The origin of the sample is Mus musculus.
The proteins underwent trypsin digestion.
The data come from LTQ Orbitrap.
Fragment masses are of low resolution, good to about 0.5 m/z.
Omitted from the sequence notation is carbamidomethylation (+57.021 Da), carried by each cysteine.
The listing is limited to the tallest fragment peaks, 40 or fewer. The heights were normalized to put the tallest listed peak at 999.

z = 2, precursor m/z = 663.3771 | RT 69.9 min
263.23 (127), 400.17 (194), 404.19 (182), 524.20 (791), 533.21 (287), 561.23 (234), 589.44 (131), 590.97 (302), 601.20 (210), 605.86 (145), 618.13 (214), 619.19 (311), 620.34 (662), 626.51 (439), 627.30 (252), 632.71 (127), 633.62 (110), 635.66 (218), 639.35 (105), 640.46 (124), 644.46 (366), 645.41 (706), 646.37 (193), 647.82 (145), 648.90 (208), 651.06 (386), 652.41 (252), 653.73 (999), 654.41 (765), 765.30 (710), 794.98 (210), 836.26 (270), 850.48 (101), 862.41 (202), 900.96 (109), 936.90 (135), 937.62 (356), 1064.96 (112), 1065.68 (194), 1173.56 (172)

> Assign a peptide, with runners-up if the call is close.
LFQTALQEEIK(+6.02) 99%

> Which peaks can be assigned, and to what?
524.20 = y4+; 533.21 = y9++ or a5+; 561.23 = b5+; 652.41 = y5+; 654.41 = parent-H2O++; 765.30 = y6+; 836.26 = y7+; 937.62 = y8+; 1065.68 = y9+; 1173.56 = b10+

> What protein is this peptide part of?
Ras GTPase-activating-like protein IQGAP1 (Iqgap1, Q9JKF1), residues 1025 to 1035.

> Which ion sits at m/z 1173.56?
m/z 1173.56: b10+, the first 10 residues (LFQTALQEEI), charge 1+.

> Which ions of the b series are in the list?
b5 and b10.

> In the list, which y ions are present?
y4, y5, y6, y7, y8 and y9.